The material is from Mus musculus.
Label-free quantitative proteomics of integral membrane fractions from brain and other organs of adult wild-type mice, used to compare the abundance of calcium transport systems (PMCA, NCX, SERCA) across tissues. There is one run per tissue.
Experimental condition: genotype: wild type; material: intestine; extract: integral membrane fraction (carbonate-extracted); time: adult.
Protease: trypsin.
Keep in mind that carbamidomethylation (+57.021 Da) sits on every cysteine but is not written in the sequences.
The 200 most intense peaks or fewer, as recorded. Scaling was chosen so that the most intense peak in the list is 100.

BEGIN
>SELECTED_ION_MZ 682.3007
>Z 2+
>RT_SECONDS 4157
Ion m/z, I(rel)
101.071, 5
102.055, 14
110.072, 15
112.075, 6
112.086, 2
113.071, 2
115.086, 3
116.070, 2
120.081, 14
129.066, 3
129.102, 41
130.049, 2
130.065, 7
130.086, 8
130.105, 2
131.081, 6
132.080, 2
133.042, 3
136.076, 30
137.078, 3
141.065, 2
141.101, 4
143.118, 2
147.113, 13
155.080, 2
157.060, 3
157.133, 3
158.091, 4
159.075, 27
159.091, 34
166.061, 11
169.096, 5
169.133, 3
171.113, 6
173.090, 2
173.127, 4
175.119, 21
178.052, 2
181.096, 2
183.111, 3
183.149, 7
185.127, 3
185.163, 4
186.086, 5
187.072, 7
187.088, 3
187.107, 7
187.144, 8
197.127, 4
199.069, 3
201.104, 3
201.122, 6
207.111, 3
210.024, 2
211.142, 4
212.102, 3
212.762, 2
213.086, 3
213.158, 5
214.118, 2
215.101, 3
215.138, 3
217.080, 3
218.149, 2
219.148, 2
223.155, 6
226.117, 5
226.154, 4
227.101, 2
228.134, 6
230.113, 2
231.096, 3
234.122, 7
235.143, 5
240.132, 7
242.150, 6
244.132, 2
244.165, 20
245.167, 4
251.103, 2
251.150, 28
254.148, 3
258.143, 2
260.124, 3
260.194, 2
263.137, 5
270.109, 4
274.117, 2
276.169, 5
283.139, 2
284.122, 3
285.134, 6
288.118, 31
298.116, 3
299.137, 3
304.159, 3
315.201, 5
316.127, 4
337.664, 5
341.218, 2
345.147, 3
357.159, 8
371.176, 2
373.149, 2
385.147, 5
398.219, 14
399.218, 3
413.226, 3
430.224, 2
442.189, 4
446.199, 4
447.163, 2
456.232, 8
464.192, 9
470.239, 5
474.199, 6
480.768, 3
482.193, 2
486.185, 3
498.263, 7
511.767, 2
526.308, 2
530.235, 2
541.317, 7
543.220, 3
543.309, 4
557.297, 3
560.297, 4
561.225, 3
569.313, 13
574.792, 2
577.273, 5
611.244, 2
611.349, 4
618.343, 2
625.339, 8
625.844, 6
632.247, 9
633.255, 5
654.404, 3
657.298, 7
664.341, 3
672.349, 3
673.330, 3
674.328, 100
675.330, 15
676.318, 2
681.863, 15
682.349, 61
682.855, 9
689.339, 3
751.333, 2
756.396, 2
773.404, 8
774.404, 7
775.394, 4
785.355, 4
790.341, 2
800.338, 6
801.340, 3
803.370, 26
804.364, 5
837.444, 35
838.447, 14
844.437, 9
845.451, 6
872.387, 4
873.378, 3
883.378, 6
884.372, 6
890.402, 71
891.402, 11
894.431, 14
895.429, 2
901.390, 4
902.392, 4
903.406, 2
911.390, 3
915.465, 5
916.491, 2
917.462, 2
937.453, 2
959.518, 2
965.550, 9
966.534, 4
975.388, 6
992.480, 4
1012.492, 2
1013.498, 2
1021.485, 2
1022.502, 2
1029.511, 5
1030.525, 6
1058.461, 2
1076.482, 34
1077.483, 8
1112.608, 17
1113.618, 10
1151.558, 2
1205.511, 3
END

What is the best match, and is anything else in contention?
TGEWSEPICER [high]

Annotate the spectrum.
[(175.119, "y(1)"), (304.159, "y(2)"), (464.192, "y(3)"), (577.273, "y(4)"), (674.328, "y(5)"), (337.664, "y(5)²⁺"), (803.370, "y(6)"), (890.402, "y(7)"), (1076.482, "y(8)"), (1205.511, "y(9)"), (159.075, "b(2)"), (288.118, "b(3)"), (474.199, "b(4)"), (561.225, "b(5)"), (158.091, "y(1)-NH3"), (447.163, "y(3)-NH3"), (657.298, "y(5)-NH3"), (785.355, "y(6)-H2O"), (872.387, "y(7)-H2O"), (873.378, "y(7)-NH3"), (1058.461, "y(8)-H2O"), (530.235, "y(8)-NH3²⁺"), (141.065, "b(2)-H2O"), (270.109, "b(3)-H2O"), (543.220, "b(5)-H2O"), (131.081, "a(2)"), (260.124, "a(3)"), (446.199, "a(4)"), (371.176, "internal-PIC"), (373.149, "internal-GEW"), (102.055, "imm. E"), (112.086, "imm. R-NH3"), (133.042, "imm. C(cam)"), (159.091, "imm. W"), (675.330, "y(5)+i"), (891.402, "y(7)+i"), (1077.483, "y(8)+i")]

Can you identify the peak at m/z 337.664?
Peak m/z 337.664 -> y(5)²⁺: the last 5 residues (PICER), charge 2+.

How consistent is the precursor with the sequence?
That is an error of -0.4 ppm, since the calculated m/z is 682.3010.

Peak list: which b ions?
b2, b3, b4 and b5.